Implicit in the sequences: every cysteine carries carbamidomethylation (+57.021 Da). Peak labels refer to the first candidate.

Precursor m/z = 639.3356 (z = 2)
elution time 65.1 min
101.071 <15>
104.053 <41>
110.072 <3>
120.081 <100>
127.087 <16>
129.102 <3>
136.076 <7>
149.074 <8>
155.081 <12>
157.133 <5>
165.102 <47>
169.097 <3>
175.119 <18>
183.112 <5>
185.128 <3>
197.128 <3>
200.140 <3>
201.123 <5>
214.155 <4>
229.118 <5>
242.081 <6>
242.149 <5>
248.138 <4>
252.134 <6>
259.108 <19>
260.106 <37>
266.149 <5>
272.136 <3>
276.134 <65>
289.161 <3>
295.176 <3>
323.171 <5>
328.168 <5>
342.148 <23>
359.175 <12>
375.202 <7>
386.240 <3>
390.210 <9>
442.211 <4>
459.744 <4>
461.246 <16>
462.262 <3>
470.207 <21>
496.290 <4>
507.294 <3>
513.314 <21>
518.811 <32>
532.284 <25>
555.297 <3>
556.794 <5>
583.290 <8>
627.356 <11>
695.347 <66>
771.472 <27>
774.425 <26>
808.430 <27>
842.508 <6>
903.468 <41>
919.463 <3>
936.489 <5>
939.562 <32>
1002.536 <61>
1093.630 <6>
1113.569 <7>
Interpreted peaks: 175.12 -> y1 +R, 513.31 -> y5, 627.36 -> y6 +N, 774.43 -> y7 +F, 903.47 -> y8 +E, 1002.54 -> y9 +V, 276.13 -> b2 +FQ, 375.20 -> b3 +V, 496.29 -> y5-NH3, 1113.57 -> y10-NH3, 556.79 -> y10-H2O++, 259.11 -> b2-NH3, 248.14 -> a2, 101.07 -> immonium Q, 120.08 -> immonium F
Rank 1: FQVEFNPAAVR
Confidence in the match: 99%
Other candidates: none found
Modifications: none
Molecular formula: C59H88N16O16
Precursor error: +0.2 ppm
Explained intensity: 41%
Backbone bonds with an ion: 6 of 10
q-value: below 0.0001
Protein match: von Willebrand factor type A domain protein (MXAN_3574, Q1D6F9)
Species: Myxococcus xanthus
Looks chimeric with: LAGPPAPVLSLSR [z=2] - 185.13 -> b2, 242.15 -> b3, 507.29 -> b6, 771.47 -> y7, 842.51 -> y8, 939.56 -> y9, 1093.63 -> y11

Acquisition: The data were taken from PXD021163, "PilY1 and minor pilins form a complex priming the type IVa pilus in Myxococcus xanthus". The sample was taken from Myxococcus xanthus DK 1622. Conditions of this sample: strain: DK1622 derivative. Cleaved with trypsin. Acquisition was done on Q Exactive.